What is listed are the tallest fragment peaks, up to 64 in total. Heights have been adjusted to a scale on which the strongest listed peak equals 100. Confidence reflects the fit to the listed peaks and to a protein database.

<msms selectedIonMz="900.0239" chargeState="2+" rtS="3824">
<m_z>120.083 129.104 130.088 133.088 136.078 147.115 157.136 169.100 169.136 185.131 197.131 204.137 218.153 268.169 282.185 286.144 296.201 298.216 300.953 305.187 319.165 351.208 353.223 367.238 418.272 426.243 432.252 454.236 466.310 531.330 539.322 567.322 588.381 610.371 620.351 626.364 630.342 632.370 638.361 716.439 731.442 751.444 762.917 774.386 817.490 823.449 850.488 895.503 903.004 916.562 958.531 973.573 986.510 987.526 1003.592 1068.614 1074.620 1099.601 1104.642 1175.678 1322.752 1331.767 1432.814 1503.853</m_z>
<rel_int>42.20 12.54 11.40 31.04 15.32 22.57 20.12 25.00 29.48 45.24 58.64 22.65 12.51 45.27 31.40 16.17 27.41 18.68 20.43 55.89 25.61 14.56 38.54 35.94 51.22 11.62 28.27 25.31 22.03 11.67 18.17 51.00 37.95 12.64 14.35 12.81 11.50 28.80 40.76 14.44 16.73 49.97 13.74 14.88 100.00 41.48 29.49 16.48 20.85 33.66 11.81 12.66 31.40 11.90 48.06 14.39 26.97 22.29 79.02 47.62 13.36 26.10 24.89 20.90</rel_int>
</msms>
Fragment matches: 129.104 (y1-H2O), 130.088 (y1-NH3), 147.115 (y1), 169.136 (a2), 197.131 (b2), 268.169 (internal-PVA), 296.201 (b3), 319.165 (y2), 367.238 (b4), 426.243 (internal-PVATG), 432.252 (y3), 632.370 (y5), 731.442 (y6), 850.488 (y16^2), 973.573 (y8), 1068.614 (b11), 1074.620 (y9), 1331.767 (y12), 1432.814 (y13), 1503.853 (y14)
Matches:
* VPVATGSLTELVTVLD(+57.02)K [likely, 75%]

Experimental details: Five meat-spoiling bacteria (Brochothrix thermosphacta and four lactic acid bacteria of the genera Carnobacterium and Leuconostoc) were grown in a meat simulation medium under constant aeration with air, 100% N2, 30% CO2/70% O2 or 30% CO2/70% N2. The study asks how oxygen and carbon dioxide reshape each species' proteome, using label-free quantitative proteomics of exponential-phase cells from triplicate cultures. Experimental condition: material: bacterial cells; medium: meat simulation medium; time: exponential growth phase. Protease used: trypsin. Instrument: Q Exactive HF-X, HCD.